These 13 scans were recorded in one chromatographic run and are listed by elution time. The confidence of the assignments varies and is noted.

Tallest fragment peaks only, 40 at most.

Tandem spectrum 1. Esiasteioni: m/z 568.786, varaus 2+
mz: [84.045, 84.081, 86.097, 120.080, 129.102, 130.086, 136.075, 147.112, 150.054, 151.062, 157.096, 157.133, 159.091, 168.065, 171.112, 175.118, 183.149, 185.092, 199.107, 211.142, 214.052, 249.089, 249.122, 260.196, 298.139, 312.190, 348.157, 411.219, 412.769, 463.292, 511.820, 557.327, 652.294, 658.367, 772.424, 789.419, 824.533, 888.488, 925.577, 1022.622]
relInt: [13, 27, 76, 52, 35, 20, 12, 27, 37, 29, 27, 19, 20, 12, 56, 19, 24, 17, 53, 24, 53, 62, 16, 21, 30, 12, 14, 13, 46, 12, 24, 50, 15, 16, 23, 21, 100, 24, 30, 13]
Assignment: TM(+15.99)VMTPAELK 99%
Fragment ions:
immonium E-H2O 84.045
immonium K-NH3 84.081
immonium L/I 86.097
y1-H2O 129.102
y1-NH3 130.086
y1 147.112
b2-CH4SO 185.092
b2 249.089
y2 260.196
int PAE 298.139
b3 348.157
int PAEL 411.219
y5 557.327
y6 658.367
y7 789.419
y8 888.488

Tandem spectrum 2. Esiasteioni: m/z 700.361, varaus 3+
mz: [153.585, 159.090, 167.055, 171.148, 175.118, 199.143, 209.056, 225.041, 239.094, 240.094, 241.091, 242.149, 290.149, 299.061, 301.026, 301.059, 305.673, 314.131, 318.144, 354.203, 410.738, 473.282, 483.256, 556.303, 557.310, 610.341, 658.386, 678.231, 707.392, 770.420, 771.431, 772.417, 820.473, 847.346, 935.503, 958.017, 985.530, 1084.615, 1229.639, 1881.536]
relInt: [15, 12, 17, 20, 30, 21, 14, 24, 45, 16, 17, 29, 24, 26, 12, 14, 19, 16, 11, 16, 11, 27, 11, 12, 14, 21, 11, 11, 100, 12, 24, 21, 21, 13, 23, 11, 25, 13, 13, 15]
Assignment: LQDKAPSEFFDLPHGLQR with an M+1 precursor 99%
Fragment ions:
y1 175.118
b2 242.149
y5²⁺ 305.673
int PSE 314.131
y6²⁺ 354.203
y7²⁺ 410.738
y4 473.282
b5 556.303
b5 iso1 557.310
y5 610.341
y6 707.392
y7 820.473
y8 935.503
y10 1229.639

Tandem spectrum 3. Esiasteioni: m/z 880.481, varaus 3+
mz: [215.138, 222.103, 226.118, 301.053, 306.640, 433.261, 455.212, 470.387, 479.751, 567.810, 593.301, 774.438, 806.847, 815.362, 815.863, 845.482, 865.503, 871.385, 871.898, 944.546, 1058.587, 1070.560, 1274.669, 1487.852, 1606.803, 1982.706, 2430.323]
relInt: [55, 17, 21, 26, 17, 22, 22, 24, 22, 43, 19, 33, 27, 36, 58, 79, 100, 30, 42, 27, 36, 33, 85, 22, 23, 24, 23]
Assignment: EIKKPELDAQLVSENVATQLEKR with an M+1 precursor 90%
Fragment ions:
a2 215.138
int PELD 455.212
b10-H2O²⁺ 567.810
y6 774.438
y7 845.482
y8 944.546
y9 1058.587
y19²⁺ 1070.560
y11 1274.669

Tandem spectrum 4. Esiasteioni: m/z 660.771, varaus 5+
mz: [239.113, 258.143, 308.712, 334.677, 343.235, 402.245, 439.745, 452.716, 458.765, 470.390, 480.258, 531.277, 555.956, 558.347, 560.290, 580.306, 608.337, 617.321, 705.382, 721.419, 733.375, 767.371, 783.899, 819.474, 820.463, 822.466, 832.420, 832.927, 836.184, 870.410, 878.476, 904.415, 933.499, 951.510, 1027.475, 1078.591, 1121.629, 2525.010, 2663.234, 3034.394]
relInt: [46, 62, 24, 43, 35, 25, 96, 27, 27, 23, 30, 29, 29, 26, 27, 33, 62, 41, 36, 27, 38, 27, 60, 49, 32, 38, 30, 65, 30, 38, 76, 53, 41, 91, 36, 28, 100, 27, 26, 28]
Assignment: LLNRPPAGPLGTPEEIHTTILTVPLHELNR with an M+1 precursor 60% or something else 40%
Fragment ions:
y5²⁺ 334.677
y3 402.245
y7²⁺ 439.745
b9²⁺ 458.765
y4 531.277
b8 819.474
y14²⁺ 822.466
y7 878.476
y9 1078.591

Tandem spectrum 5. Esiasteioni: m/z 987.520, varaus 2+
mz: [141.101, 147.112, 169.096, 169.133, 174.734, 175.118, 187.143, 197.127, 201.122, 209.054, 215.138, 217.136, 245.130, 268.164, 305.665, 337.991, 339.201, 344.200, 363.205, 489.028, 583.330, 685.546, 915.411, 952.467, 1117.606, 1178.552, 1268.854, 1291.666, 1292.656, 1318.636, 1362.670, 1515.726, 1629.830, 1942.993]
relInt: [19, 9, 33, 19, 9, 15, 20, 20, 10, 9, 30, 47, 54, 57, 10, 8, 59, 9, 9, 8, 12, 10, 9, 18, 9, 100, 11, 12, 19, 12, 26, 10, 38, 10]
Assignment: MLVPAVALPEFHFSSATR with an M+1 precursor 90%
Fragment ions:
int PA-CO 141.101
int PA 169.096
int VP-CO 169.133
y1 175.118
int VP 197.127
a2 217.136
b2 245.130
int VPA 268.164
int PAVA 339.201
b3 344.200
y8 952.467
y10 1178.552
y12 1362.670
y15 1629.830

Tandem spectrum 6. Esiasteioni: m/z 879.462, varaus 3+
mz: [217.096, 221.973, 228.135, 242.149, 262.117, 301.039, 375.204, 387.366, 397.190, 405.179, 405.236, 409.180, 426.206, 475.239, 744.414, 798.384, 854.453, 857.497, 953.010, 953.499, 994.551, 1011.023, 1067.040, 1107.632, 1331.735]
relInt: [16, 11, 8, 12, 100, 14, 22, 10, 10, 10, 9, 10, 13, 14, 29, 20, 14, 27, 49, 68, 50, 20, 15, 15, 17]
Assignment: FNIQLDPTFVESHIHLGVLHYR with an M+1 precursor 90%
Fragment ions:
int NI 228.135
int IQ 242.149
b2 262.117
b3 375.204
y3 475.239
y6 744.414
y7 857.497
y16²⁺ 953.010
y8 994.551
y9 1107.632
y11 1331.735

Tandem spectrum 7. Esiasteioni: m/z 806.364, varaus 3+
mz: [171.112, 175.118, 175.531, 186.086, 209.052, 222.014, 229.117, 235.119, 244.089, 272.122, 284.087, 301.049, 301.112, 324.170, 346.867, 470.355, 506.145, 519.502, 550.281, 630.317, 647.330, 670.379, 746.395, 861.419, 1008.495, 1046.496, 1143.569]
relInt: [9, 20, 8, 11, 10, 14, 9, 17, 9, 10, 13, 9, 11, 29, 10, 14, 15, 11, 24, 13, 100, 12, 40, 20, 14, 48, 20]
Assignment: VGDYAM(+15.99)VGGC(+57.02)C(+57.02)AIGQDVPPFMR with an M+1 precursor 90%
Fragment ions:
int IG 171.112
y1 175.118
int GQ 186.086
int QD 244.089
b3 272.122
int GQD 301.112
y5²⁺ 324.170
y4 550.281
y5-NH3 630.317
y5 647.330
y6 746.395
y7 861.419
y9 1046.496

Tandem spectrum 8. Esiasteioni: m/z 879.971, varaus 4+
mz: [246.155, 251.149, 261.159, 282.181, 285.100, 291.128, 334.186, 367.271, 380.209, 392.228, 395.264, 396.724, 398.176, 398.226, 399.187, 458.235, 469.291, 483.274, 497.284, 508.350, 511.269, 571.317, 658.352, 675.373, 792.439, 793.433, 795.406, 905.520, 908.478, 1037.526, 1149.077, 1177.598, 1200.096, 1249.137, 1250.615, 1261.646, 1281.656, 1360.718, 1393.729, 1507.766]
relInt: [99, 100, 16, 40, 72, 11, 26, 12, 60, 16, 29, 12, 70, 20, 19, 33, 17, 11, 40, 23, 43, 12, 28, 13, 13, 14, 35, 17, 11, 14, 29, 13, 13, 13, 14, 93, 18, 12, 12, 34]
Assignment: M(+15.99)HLIPLALLVTPNVHEAQQLSGVEIHSLPDAR with an M+2 precursor 75% or M(+15.99)HLIPLALLVTPN(+0.98)VHEAQQLSGVEIHSLPDAR with an M+1 precursor 5% or something else 20%
Fragment ions (first sequence):
y2 246.155
int PLA 282.181
b2 285.100
b3-CH4SO 334.186
int IPLA 395.264
b7²⁺ 396.724
b3 398.176
y4 458.235
a4 483.274
b4 511.269
y5 571.317
y6 658.352
b7 792.439
y7 795.406
b8 905.520
y8 908.478
y9 1037.526
y21²⁺ 1149.077
y23²⁺ 1249.137
b25²⁺ 1360.718
y13 1393.729

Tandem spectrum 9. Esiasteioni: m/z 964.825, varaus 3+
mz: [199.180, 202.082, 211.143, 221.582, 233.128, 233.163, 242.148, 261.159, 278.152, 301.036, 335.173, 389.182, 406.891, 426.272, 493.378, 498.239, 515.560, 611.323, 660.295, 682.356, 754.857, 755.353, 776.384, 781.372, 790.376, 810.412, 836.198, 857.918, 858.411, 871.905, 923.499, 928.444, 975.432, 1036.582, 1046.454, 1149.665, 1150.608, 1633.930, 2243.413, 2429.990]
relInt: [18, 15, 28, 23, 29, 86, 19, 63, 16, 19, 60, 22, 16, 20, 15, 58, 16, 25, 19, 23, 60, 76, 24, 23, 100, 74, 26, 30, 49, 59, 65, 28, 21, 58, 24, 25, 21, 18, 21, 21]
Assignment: FLTTAPRPEHQDDAYLLLGAALYGMK with an M+1 precursor 99%
Fragment ions:
a2 233.163
int LGA 242.148
b2 261.159
y2 278.152
y3 335.173
y4 498.239
y5 611.323
y6 682.356
b13²⁺ 754.857
b13²⁺ iso1 755.353
b14-H2O²⁺ 781.372
b14²⁺ 790.376
y8 810.412
b15²⁺ 871.905
y9 923.499
b16²⁺ 928.444
y10 1036.582
y11 1149.665

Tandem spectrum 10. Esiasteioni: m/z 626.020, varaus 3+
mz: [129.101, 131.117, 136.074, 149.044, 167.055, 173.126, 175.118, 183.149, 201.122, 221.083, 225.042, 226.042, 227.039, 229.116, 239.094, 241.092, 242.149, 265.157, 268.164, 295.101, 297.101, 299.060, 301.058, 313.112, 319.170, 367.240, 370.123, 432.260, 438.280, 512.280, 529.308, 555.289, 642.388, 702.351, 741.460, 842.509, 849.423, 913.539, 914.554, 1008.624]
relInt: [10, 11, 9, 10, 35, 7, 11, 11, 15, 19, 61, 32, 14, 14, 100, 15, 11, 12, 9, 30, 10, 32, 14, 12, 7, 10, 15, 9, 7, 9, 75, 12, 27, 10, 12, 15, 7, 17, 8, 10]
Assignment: LQANQFFIATVLPLSGR with an M+1 precursor 99%
Fragment ions:
y1 175.118
b2 242.149
y5²⁺ 265.157
y3 319.170
y4 432.260
y5-NH3 512.280
y5 529.308
b5 555.289
y6 642.388
b6 702.351
y7 741.460
y8 842.509
b7 849.423
y9 913.539
y10-H2O 1008.624

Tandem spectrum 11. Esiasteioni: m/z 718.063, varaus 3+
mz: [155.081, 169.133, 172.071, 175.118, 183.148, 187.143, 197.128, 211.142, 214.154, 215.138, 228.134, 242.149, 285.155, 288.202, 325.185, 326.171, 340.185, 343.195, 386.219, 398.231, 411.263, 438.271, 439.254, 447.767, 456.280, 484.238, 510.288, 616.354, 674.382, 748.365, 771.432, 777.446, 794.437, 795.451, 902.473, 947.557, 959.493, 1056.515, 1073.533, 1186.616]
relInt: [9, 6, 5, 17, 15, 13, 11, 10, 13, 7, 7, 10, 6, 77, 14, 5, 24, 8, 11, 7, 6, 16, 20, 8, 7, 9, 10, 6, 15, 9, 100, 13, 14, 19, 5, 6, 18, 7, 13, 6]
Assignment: QITIPIEVALNGMPGLTDIR with an M+1 precursor 99%
Fragment ions:
int PG 155.081
int NG 172.071
y1 175.118
int IP-CO 183.148
int IT-CO 187.143
int IT-H2O 197.128
int IP 211.142
a2 214.154
int IT 215.138
int LN 228.134
b2 242.149
int LNG 285.155
y2 288.202
b3-H2O 325.185
b3-NH3 326.171
int PIE 340.185
b3 343.195
y7²⁺ 386.219
b4-H2O 438.271
b4-NH3 439.254
b4 456.280
int PGLTD 484.238
int PIEVA 510.288
y6 674.382
y7 771.432
b7-H2O 777.446
b7 795.451
y8 902.473
b9-H2O 947.557
y9 959.493
y10-NH3 1056.515
y10 1073.533
y11 1186.616

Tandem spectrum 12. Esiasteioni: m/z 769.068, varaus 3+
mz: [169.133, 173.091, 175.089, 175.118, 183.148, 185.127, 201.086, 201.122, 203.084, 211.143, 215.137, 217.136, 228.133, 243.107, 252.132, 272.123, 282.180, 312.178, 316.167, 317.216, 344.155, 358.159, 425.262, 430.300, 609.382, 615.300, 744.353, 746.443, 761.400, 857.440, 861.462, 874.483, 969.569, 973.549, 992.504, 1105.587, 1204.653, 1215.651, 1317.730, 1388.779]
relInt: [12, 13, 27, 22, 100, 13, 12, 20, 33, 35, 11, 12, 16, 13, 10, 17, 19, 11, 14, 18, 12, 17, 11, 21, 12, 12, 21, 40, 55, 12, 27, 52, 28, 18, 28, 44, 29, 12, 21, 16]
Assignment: ATPIAEAMMALVLMDHALLHR with an M+1 precursor 99%
Fragment ions:
b2 173.091
y1 175.118
b3-H2O 252.132
int AEA 272.123
int PIA 282.180
y2 312.178
int MAL 316.167
y3 425.262
y5 609.382
y6 746.443
y7 861.462
y8 992.504
y9 1105.587
y10 1204.653
y11 1317.730
y12 1388.779

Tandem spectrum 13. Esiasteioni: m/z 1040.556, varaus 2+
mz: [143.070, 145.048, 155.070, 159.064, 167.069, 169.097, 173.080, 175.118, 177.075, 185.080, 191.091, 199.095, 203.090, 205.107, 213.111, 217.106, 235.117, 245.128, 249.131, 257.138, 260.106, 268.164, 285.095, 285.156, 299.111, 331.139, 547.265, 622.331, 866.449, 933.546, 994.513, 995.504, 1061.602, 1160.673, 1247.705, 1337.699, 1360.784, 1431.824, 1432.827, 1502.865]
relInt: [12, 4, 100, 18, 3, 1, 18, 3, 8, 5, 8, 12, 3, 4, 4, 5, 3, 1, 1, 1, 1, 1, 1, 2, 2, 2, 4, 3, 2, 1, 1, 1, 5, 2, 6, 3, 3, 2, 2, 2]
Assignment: TSQMQAAISVGASILGAFLGR with an M+2 precursor 90%
Fragment ions:
y1 175.118
y9 933.546
y11 1061.602
y12 1160.673
y13 1247.705
y14 1360.784
y15 1431.824
y15 iso1 1432.827
y16 1502.865

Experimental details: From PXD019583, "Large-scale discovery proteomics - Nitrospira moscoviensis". Sample species: Nitrospira moscoviensis. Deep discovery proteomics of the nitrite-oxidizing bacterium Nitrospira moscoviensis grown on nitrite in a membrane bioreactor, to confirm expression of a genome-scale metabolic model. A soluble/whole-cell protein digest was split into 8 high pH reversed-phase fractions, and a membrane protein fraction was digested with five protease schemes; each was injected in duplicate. Experimental condition: run type: fraction series; strain: M-1; genome: NZ_CP011801.1; material: cells; medium: NOB mineral salts medium with nitrite; setting: membrane bioreactor, steady state; extract: soluble protein fraction, high pH reversed-phase fractionated; fraction: high pH fraction 8. The protein sample was treated with trypsin for digestion. Recorded on Q Exactive.